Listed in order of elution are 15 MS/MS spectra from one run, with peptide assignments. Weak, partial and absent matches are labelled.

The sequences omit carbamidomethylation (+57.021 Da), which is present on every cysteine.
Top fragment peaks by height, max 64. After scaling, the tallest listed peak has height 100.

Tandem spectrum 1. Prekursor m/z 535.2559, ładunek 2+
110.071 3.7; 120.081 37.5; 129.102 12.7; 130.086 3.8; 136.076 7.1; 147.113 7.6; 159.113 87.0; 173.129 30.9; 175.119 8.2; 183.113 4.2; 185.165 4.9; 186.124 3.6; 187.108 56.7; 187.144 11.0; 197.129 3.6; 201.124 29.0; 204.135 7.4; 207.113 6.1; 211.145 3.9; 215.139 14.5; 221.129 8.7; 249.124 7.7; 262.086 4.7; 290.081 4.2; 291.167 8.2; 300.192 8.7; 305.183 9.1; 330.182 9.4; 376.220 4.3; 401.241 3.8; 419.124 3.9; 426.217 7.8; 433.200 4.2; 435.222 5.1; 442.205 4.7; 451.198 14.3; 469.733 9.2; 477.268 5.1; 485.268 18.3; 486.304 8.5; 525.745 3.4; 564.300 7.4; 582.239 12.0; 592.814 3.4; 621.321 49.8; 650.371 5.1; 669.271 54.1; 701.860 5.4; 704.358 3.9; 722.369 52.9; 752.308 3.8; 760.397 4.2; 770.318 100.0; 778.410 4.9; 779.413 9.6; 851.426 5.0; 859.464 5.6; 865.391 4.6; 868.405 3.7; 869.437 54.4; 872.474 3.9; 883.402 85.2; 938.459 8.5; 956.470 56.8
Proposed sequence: SVITSMCSGK
P(correct): 0.99
Modified residues: only the fixed ones | Calculated mass: 1068.4944 Da | Bond coverage: 8 of 9
Annotation: 770.318 = y7, 159.113 = a2, 883.402 = y8, 187.108 = b2, 669.271 = y6, 215.139 = int. IT, 451.198 = y4, 129.102 = y1-18, 582.239 = y5, 187.144 = int. IT-28, 300.192 = b3, 291.167 = y3, 147.113 = y1, 204.135 = y2, 442.205 = y8(2+), 865.391 = y8-18, 433.200 = y8-18(2+), 401.241 = b4, 130.086 = y1-17, 752.308 = y7-18, 197.129 = int. IT-18, 186.124 = y2-18
Likely co-fragmented peptide: ISFTGSTATGK, charge 2, m/z 535.28; its peaks: 201.124 = b2, 305.183 = y3, 376.220 = y4, 477.268 = y5, 564.300 = y6, 621.321 = y7, 722.369 = y8, 869.437 = y9, 956.470 = y10

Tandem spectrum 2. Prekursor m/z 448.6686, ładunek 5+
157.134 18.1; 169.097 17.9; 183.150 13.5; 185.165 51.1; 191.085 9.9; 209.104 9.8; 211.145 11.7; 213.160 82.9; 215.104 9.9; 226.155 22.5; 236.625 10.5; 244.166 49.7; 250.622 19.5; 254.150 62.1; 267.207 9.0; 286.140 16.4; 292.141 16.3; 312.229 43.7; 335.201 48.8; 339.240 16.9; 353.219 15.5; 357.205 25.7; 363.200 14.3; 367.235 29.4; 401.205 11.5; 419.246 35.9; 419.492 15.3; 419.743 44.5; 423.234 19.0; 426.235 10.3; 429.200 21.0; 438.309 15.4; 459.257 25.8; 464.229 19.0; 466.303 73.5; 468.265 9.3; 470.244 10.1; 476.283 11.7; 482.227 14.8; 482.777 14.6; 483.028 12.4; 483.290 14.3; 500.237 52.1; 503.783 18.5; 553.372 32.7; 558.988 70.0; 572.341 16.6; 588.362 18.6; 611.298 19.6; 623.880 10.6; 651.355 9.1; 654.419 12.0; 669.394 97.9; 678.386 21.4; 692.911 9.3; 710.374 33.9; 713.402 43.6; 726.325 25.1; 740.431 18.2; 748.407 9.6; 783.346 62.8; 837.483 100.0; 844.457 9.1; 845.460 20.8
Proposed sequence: VLVPGVPGHHAPIKPAPLSQPK
P(correct): 0.99
Modified residues: none | Calculated mass: 2238.3001 Da | Bond coverage: 13 of 21
Annotation: 837.483 = y8, 669.394 = y6, 213.160 = b2, 466.303 = b5, 558.988 = y16(3+), 254.150 = int. VPG, 500.237 = int. PGHHA, 185.165 = a2, 244.166 = y2, 335.201 = y6(2+), 312.229 = b3, 419.246 = y8(2+), 367.235 = int. LVPG, 459.257 = y4, 226.155 = y2-18, 429.200 = int. PGHH, 588.362 = y11(2+), 740.431 = y7, 169.097 = int. AP, 339.240 = int. PIK, 572.341 = y5, 292.141 = int. PGH, 353.219 = int. VPGV, 438.309 = a5, 483.290 = y9(2+), 183.150 = int. PI-28, 211.145 = int. PI, 623.880 = y12(2+), 426.235 = int. PLSQ, 209.104 = int. HA, 692.911 = b14-18(2+)

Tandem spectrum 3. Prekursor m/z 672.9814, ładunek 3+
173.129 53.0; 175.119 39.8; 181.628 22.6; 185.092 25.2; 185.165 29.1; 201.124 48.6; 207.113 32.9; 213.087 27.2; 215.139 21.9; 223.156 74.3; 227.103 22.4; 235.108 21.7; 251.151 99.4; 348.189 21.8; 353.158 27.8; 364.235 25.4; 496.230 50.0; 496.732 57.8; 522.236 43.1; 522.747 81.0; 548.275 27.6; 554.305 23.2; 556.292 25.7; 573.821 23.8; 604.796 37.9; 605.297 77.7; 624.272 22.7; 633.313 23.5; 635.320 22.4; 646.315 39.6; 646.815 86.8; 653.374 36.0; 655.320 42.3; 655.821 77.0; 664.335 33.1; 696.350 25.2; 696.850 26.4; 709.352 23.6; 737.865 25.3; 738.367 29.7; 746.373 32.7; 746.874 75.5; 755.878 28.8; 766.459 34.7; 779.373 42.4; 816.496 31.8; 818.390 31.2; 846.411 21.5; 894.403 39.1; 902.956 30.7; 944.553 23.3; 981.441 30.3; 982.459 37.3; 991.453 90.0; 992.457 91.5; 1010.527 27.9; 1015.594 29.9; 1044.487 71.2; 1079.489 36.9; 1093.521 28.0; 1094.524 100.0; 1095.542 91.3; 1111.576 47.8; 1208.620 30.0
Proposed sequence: ELASLEGDASPEEEEGVQK
P(correct): 0.60
Annotation: 522.747 = y9(2+), 1044.487 = y9, 818.390 = y7, 215.139 = a2

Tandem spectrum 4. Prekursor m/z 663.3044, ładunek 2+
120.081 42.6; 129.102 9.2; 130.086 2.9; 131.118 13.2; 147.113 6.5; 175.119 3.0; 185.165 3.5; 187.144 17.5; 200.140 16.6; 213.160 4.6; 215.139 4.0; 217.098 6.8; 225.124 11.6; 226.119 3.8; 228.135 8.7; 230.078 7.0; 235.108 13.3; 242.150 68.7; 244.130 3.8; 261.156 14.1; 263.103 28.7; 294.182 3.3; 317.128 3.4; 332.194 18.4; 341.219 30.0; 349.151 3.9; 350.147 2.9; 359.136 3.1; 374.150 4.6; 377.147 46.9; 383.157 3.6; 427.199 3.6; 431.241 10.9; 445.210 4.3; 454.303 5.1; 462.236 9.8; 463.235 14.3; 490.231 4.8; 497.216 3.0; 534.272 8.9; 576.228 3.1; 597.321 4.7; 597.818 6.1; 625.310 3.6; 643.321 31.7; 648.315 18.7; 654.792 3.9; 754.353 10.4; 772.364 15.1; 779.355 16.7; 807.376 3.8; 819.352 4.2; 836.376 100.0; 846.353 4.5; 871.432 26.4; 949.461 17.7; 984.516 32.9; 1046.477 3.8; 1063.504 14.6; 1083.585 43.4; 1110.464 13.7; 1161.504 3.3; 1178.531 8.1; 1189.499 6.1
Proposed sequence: FDNLGMNAMANK
P(correct): 0.99
Modified residues: none | Calculated mass: 1324.5904 Da | Bond coverage: 11 of 11
Annotation: 836.376 = y8, 377.147 = b3, 120.081 = immonium F, 263.103 = b2, 648.315 = y6, 332.194 = y3, 949.461 = y9, 779.355 = y7, 200.140 = int. NL-28, 1063.504 = y10, 463.235 = y4, 261.156 = y2, 235.108 = a2, 462.236 = a4, 129.102 = y1-18, 534.272 = y5, 228.135 = int. NL, 1178.531 = y11, 230.078 = int. DN, 147.113 = y1, 490.231 = b4, 374.150 = int. GMNA, 846.353 = b8-17, 819.352 = y8-17, 349.151 = a3, 654.792 = prec-17(2+), 244.130 = y2-17, 1046.477 = y10-17, 317.128 = int. MNA, 359.136 = b3-18, 130.086 = y1-17
Likely co-fragmented peptide: IQVLVEPDHFK, charge 2, m/z 662.87; its peaks: 242.150 = b2, 294.182 = y2, 341.219 = b3, 431.241 = y3, 454.303 = b4, 643.321 = y5, 772.364 = y6, 871.432 = y7, 984.516 = y8, 1083.585 = y9

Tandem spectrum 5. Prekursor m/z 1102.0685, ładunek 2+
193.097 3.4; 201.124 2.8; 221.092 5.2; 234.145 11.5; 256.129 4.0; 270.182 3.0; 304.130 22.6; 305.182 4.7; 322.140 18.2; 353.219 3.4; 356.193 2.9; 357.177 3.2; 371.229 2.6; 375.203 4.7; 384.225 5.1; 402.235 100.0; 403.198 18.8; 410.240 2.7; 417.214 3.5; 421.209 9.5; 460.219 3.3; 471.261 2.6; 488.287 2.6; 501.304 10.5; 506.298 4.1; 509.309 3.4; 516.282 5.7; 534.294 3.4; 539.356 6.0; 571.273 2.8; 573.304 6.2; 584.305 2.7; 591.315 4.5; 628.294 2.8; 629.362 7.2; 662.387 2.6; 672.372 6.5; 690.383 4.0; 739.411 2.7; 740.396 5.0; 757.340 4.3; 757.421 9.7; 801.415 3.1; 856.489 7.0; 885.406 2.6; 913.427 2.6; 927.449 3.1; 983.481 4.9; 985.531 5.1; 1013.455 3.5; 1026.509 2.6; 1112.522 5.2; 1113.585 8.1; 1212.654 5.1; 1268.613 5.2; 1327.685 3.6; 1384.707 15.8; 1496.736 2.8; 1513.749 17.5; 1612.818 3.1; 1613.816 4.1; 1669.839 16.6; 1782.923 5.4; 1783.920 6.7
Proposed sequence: GYTVLGVEGDVQEVQQVPASK
P(correct): 0.99
Modified residues: none | Calculated mass: 2202.1168 Da | Bond coverage: 18 of 20
Annotation: 402.235 = y4, 304.130 = b3-18, 403.198 = b4-18, 322.140 = b3, 1513.749 = y14, 1669.839 = y16, 1384.707 = y13, 234.145 = y2, 501.304 = y5, 757.421 = y7, 421.209 = b4, 1113.585 = y10, 629.362 = y6, 856.489 = y8, 1783.920 = y17+i, 672.372 = b7-18, 573.304 = b6-18, 516.282 = b5-18, 1782.923 = y17, 221.092 = b2, 384.225 = y4-18, 1212.654 = y11, 985.531 = y9, 740.396 = y7-17, 305.182 = y3, 591.315 = b6, 1613.816 = y15+i, 506.298 = a5, 690.383 = b7, 256.129 = int. PAS, 1327.685 = y12, 534.294 = b5, 193.097 = a2, 357.177 = int. VQE, 801.415 = b8-18, 1612.818 = y15, 270.182 = int. VLG, 356.193 = int. VQQ, 201.124 = int. TV, 1496.736 = y14-17, 739.411 = y7-18, 662.387 = a7, 371.229 = int. TVLG

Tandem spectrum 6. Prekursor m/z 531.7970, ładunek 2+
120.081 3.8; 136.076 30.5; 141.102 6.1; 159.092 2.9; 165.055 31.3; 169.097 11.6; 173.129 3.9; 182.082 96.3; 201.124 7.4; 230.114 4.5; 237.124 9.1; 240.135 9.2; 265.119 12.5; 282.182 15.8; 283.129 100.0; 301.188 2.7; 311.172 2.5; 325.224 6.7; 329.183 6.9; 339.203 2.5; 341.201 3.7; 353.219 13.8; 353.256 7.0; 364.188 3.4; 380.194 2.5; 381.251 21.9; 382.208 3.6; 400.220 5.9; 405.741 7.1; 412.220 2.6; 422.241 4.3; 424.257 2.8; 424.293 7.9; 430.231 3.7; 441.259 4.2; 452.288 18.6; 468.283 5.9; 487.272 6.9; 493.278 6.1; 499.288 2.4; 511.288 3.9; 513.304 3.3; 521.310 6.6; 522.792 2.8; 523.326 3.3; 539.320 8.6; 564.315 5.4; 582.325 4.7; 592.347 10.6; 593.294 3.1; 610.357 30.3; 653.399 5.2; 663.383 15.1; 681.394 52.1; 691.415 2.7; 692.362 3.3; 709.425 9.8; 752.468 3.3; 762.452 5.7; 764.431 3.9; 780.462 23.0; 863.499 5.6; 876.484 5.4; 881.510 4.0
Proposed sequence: LIGPLSQATY
P(correct): 0.90
Modified residues: none | Calculated mass: 1061.5757 Da | Bond coverage: 4 of 9
Annotation: 283.129 = y2, 182.082 = y1, 136.076 = immonium Y, 780.462 = b8, 381.251 = b4, 265.119 = y2-18, 709.425 = b7, 201.124 = int. LS, 353.256 = a4, 329.183 = int. LSQ, 400.220 = int. LSQA, 762.452 = b8-18, 863.499 = b9-18, 881.510 = b9, 173.129 = int. LS-28, 752.468 = a8, 522.792 = prec-18(2+), 691.415 = b7-18, 311.172 = int. LSQ-18

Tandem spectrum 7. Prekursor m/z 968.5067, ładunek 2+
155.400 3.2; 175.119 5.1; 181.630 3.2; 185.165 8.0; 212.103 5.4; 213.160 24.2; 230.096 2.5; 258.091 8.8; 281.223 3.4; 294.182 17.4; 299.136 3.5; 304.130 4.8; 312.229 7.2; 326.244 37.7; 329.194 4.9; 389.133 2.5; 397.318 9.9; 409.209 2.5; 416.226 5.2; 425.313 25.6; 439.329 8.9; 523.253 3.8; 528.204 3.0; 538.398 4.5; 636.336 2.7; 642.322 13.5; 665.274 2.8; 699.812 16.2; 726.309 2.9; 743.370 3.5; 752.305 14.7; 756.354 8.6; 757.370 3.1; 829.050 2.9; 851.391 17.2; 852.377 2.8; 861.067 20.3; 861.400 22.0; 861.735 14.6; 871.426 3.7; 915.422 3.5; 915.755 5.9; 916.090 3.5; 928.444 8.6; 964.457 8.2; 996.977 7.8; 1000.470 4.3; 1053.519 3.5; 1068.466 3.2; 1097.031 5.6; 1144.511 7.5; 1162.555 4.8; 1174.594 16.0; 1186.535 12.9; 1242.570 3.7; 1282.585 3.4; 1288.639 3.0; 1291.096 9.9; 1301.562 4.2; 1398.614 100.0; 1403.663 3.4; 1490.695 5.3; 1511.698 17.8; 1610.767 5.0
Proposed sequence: LVLVLPDGEEQTPESPGR
P(correct): 0.99
Modified residues: none | Calculated mass: 1934.9949 Da | Bond coverage: 13 of 17
Annotation: 1398.614 = y13, 326.244 = b3, 425.313 = b4, 213.160 = b2, 1511.698 = y14, 699.812 = y13(2+), 642.322 = y6, 1186.535 = y11, 397.318 = a4, 756.354 = y14(2+), 185.165 = a2, 312.229 = int. VLV, 416.226 = y4, 175.119 = y1, 1610.767 = y15, 329.194 = y3, 538.398 = b5, 1000.470 = y9, 1301.562 = y12, 871.426 = y8, 743.370 = y7

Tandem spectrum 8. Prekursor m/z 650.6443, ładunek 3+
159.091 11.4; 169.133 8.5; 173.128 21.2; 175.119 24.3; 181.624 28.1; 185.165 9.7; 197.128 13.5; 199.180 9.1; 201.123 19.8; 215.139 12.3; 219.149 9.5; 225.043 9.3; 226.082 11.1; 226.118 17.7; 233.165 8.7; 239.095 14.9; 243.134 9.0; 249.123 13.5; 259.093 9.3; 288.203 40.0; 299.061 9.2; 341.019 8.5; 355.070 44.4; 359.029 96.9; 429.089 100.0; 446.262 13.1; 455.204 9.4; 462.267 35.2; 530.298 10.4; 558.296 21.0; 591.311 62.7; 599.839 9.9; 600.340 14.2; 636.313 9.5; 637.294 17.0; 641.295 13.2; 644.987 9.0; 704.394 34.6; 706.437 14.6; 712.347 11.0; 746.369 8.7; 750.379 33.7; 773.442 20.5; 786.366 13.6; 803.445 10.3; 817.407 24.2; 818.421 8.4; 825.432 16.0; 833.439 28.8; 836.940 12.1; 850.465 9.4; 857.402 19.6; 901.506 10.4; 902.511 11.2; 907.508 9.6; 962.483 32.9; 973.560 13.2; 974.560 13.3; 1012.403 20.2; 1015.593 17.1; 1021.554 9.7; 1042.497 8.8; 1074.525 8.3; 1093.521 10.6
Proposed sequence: LADAQSEAAMEEIESTVR
P(correct): 0.90
Modified residues: none | Calculated mass: 1948.9048 Da | Bond coverage: 8 of 17
Annotation: 591.311 = y5, 462.267 = y4, 704.394 = y6, 962.483 = y8, 833.439 = y7, 175.119 = y1, 857.402 = b9, 786.366 = b8, 1093.521 = y9
Likely co-fragmented peptide: AEEGHLIPQSLDLVGLEK, charge 3, m/z 650.02; its peaks: 446.262 = y4, 637.294 = b6, 750.379 = b7, 773.442 = y7, 973.560 = y9

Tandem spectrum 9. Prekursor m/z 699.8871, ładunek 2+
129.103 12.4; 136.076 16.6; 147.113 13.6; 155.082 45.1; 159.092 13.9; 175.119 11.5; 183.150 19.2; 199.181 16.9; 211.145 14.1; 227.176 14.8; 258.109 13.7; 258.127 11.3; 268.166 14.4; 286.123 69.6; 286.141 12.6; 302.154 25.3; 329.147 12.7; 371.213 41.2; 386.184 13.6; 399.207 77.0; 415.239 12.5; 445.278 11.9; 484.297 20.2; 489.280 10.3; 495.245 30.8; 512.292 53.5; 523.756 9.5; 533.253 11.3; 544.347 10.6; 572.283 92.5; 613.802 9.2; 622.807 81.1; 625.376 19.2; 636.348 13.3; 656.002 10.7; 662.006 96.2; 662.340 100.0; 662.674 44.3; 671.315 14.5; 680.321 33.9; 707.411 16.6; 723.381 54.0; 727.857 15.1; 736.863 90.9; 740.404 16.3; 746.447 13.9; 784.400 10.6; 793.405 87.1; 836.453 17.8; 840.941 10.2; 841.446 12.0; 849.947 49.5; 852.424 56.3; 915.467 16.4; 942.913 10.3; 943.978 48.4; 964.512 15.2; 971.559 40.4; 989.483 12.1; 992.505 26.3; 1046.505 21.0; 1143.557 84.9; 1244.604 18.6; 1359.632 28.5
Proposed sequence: VDAAAPQPLEFLK
P(correct): 0.90
Modified residues: none | Calculated mass: 1397.7555 Da | Bond coverage: 5 of 12
Annotation: 971.559 = y8, 992.505 = b10, 964.512 = a10, 746.447 = y6, 147.113 = y1, 286.141 = b3, 129.103 = y1-18
Likely co-fragmented peptide: IPGMLIIDTPGHESFSNLR, charge 3, m/z 699.70; its peaks: 175.119 = y1, 211.145 = b2, 268.166 = b3, 399.207 = b4, 489.280 = y4, 512.292 = b5, 625.376 = b6, 636.348 = y5, 723.381 = y6, 852.424 = y7, 989.483 = y8, 1046.505 = y9, 1143.557 = y10, 1244.604 = y11, 1359.632 = y12

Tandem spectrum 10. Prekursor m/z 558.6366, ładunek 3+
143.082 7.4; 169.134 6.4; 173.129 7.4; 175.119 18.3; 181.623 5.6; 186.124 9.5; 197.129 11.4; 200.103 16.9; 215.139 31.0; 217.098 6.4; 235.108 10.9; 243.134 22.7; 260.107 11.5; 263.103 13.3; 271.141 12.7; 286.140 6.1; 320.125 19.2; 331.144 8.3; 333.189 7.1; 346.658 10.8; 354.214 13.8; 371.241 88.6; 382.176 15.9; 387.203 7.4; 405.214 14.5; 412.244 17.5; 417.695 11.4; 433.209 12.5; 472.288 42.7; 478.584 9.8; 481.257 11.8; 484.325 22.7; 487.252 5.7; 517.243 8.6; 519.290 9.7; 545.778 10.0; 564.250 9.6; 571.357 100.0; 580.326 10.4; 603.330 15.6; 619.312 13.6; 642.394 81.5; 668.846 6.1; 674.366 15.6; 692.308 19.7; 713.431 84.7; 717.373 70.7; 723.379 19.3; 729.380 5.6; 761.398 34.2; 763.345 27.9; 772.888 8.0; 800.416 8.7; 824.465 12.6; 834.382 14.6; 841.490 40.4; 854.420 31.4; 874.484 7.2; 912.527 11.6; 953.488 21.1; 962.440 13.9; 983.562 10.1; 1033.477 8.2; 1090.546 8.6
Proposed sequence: STQVAIEALSAMPTVR
P(correct): 0.75
Lower-ranked matches: STQVAIEALSAMTPVR, probability 0.15
These differ by one swap of neighbours.
Annotation (best match): 472.288 = y4, 761.398 = y7, 175.119 = y1, 603.330 = y5, 674.366 = y6, 800.416 = b8, 874.484 = y8, 487.252 = b5, 729.380 = b7
Likely co-fragmented peptide: FDGIMQAAQAASIPVR, charge 3, m/z 558.96; its peaks: 263.103 = b2, 320.125 = b3, 371.241 = y3, 433.209 = b4, 484.325 = y4, 564.250 = b5, 571.357 = y5, 642.394 = y6, 692.308 = b6, 713.431 = y7, 763.345 = b7, 834.382 = b8, 841.490 = y8, 912.527 = y9, 962.440 = b9, 983.562 = y10, 1033.477 = b10

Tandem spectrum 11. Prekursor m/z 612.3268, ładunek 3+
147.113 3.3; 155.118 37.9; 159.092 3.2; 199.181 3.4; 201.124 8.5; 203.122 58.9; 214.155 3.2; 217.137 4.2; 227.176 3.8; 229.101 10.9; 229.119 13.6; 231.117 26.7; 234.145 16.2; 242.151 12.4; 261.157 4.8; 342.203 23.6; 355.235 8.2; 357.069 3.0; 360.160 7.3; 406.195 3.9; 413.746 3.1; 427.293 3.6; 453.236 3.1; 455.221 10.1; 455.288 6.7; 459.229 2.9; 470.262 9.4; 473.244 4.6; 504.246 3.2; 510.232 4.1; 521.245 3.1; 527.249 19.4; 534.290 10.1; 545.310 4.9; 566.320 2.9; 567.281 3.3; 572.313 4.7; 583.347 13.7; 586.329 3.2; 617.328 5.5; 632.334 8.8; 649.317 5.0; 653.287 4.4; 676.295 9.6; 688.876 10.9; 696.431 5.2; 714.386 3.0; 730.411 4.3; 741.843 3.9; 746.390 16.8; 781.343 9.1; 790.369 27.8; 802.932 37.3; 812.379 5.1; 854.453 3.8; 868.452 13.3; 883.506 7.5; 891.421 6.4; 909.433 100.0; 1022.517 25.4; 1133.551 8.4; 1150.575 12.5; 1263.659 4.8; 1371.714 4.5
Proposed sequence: VMLDLLQIPYDKGDSK
P(correct): 0.99
Modified residues: none | Calculated mass: 1833.9546 Da | Bond coverage: 14 of 15
Annotation: 909.433 = y8, 203.122 = a2, 802.932 = y14(2+), 231.117 = b2, 1022.517 = y9, 342.203 = int. LDL, 746.390 = y13(2+), 234.145 = y2, 229.119 = int. LD, 868.452 = y15(2+), 1150.575 = y10, 242.151 = int. LQ, 688.876 = y12(2+), 534.290 = y5, 455.221 = y8(2+), 676.295 = int. PYDKGD, 470.262 = int. DLLQ, 632.334 = y11(2+), 201.124 = int. LD-28, 1133.551 = y10-17, 355.235 = int. LLQ, 360.160 = int. MLD, 455.288 = int. LDLL, 891.421 = y8-18, 812.379 = y7, 649.317 = y6, 1263.659 = y11, 572.313 = b5, 473.244 = int. MLDL, 406.195 = y4, 227.176 = int. LL, 199.181 = int. LL-28, 567.281 = y10-17(2+), 147.113 = y1, 214.155 = int. LQ-28, 504.246 = int. PYDK, 459.229 = b4

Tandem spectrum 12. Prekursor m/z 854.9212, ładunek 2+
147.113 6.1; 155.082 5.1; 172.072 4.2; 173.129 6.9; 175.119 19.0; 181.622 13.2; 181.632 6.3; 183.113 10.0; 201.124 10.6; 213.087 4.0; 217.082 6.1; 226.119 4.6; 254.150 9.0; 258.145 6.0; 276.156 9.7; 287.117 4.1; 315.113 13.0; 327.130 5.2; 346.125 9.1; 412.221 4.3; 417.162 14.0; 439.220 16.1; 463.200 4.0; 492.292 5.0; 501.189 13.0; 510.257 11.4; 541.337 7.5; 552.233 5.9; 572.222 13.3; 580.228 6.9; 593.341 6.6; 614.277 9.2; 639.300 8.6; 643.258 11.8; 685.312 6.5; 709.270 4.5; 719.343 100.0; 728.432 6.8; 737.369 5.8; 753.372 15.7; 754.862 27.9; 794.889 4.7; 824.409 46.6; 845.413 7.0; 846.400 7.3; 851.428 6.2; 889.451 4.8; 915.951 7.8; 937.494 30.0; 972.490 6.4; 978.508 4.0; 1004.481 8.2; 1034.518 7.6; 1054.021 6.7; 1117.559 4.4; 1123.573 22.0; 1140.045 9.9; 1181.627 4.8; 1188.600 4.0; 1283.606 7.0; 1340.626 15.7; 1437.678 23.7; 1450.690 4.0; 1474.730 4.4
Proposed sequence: LSAPGCWLACTGFLR
P(correct): 0.99
Modified residues: only the fixed ones | Calculated mass: 1707.8225 Da | Bond coverage: 11 of 14
Annotation: 719.343 = y12(2+), 824.409 = y7, 937.494 = y8, 754.862 = y13(2+), 1437.678 = y12, 1123.573 = y9, 175.119 = y1, 753.372 = y6, 1340.626 = y11, 501.189 = int. PGCW, 315.113 = int. PGC, 201.124 = b2, 183.113 = b2-18, 614.277 = int. PGCWL, 254.150 = b3-18, 846.400 = prec-17(2+), 1283.606 = y10, 173.129 = a2, 593.341 = y5, 685.312 = int. PGCWLA, 155.082 = int. PG, 492.292 = y4, 226.119 = int. APG

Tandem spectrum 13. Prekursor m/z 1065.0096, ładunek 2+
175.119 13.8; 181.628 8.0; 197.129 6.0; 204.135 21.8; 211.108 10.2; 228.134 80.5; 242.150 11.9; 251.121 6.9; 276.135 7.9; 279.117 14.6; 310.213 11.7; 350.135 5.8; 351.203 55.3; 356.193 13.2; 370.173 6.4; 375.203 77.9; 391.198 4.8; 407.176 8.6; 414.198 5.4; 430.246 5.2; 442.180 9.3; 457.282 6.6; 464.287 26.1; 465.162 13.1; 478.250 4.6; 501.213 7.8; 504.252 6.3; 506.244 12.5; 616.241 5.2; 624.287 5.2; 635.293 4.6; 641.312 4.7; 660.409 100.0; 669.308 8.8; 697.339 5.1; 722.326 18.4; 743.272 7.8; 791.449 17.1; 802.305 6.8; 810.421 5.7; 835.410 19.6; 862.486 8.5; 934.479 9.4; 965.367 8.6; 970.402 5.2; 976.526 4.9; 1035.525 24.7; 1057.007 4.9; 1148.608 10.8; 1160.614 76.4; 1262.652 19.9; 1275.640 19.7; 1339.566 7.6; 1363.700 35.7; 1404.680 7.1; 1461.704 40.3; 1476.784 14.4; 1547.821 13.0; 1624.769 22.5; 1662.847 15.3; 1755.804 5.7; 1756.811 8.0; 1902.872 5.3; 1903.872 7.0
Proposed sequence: EGMYDGSWALADVMSQLKK
P(correct): 0.60
Annotation: 1476.784 = y13
Likely co-fragmented peptide: VQFMYGEDPSNAMPVIFGK, charge 2, m/z 1065.51; its peaks: 204.135 = y2, 228.134 = b2, 351.203 = y3, 375.203 = b3, 464.287 = y4, 506.244 = b4, 660.409 = y6, 669.308 = b5, 791.449 = y7, 862.486 = y8, 970.402 = b8, 976.526 = y9, 1160.614 = y11, 1275.640 = y12, 1339.566 = b12, 1404.680 = y13, 1461.704 = y14, 1624.769 = y15, 1755.804 = y16, 1902.872 = y17

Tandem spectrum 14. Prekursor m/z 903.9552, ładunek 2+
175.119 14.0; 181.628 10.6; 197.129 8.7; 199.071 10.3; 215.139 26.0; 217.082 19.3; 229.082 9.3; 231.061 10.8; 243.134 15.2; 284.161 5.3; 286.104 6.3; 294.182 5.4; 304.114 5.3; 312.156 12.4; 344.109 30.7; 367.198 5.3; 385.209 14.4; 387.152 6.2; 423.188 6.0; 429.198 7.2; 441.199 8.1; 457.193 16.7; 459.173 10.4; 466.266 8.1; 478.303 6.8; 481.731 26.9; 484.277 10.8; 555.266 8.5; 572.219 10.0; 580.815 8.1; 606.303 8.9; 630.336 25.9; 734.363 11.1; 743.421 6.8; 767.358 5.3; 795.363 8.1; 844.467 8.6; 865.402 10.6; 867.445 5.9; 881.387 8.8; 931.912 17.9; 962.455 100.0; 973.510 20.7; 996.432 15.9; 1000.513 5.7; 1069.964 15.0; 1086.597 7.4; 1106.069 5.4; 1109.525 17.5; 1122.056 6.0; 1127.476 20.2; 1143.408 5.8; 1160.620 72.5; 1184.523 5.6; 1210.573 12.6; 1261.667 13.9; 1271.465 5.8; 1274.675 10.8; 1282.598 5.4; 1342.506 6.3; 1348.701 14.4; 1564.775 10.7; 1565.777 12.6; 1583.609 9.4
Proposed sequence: EISESTPVEEVEALFK
P(correct): 0.90
Modified residues: none | Calculated mass: 1805.8935 Da | Bond coverage: 6 of 15
Annotation: 1160.620 = y10, 215.139 = a2, 243.134 = b2, 1348.701 = y12, 385.209 = int. STPV, 1261.667 = y11, 1565.777 = y14+i, 312.156 = b3-18, 1564.775 = y14, 580.815 = y10(2+), 441.199 = b4-18, 429.198 = int. EVEA, 478.303 = y4, 286.104 = int. SES-18, 294.182 = y2, 304.114 = int. SES
Likely co-fragmented peptide: TTVTVPTDGGPIEAVSTIETLPAWTR, charge 3, m/z 904.81; its peaks: 175.119 = y1, 630.336 = y5, 743.421 = y6, 844.467 = y7, 973.510 = y8, 1086.597 = y9, 1274.675 = y11

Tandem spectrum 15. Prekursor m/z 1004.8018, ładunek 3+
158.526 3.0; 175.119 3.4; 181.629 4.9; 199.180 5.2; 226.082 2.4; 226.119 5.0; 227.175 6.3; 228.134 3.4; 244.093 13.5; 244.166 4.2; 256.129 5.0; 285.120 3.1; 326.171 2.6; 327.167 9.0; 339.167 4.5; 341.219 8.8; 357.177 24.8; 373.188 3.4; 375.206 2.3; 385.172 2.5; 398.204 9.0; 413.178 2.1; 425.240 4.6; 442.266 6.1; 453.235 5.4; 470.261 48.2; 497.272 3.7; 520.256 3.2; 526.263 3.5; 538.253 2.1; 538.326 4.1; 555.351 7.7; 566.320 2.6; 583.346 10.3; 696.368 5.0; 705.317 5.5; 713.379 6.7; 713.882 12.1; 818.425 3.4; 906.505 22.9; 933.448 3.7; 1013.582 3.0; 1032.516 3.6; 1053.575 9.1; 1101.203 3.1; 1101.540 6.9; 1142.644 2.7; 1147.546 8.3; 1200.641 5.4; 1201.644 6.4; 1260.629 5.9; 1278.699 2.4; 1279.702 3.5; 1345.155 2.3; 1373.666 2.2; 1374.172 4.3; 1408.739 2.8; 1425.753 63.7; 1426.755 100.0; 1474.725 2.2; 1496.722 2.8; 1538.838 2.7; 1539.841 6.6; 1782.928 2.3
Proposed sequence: EDPQEEEKMPDPLDVIDVDWSGLMPK
P(correct): 0.90
Modified residues: none | Calculated mass: 3011.3780 Da | Bond coverage: 8 of 25
Annotation: 1147.546 = y10, 1260.629 = y11, 244.166 = y2, 933.448 = y8, 1032.516 = y9, 818.425 = y7, 375.206 = y3, 1474.725 = y13
Likely co-fragmented peptide: IINELPQFFPLGLIQHE, charge 2, m/z 1004.55; its peaks: 227.175 = b2, 285.120 = y2, 341.219 = b3, 413.178 = y3, 470.261 = b4, 526.263 = y4, 583.346 = b5, 696.368 = y6, 906.505 = y8, 1053.575 = y9, 1200.641 = y10, 1425.753 = y12, 1538.838 = y13

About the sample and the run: This one is from Cricetulus griseus. Recorded for this sample: strain: CHO-K1GS (non-antibody producing); material: cell pellet; medium: CD FortiCHO with 4 mM L-glutamine; treatment: cycloheximide before harvest; dose: 100 µg/ml for 5 min; time: 96 h (exponential phase). Enzyme used for proteolysis: trypsin. Peptides were fragmented with HCD and the spectra were recorded on Orbitrap Eclipse.